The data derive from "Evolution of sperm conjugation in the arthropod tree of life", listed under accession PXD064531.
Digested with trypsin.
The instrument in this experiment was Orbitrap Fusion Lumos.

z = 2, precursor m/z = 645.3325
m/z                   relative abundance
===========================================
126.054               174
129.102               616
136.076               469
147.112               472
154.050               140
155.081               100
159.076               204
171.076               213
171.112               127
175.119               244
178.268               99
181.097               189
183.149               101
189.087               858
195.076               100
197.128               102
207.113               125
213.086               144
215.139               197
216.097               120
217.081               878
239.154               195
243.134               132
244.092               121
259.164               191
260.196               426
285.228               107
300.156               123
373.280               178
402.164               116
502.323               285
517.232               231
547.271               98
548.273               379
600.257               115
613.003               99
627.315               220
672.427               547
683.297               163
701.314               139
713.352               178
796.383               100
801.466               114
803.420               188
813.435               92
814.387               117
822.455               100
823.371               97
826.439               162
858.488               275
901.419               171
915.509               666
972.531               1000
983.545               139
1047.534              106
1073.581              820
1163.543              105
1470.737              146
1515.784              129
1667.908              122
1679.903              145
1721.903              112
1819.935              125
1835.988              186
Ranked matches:
1. SETGGGEGIEILK | very high
Modified residues: none
Intensity explained: 55%
Bonds covered: 10 of 12
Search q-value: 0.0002
Protein match: Phosphatidylinositol transfer protein N-terminal domain-containing protein (g.16033, A0A1B6ER29)
Protein positions: 50-62
Residues whose order the peaks leave open: S1-E2, G8-I9
Fragment assignments:
129.102: y1-H2O
147.112: y1
159.076: internal-TG
171.112: internal-GI
189.087: a2
215.139: internal-IE-CO
216.097: internal-TGG
217.081: b2
243.134: internal-IE
244.092: internal-GGE
260.196: y2
300.156: internal-EGI
373.280: y3
502.323: y4
672.427: y6
801.466: y7
858.488: y8
915.509: y9
972.531: y10
1073.581: y11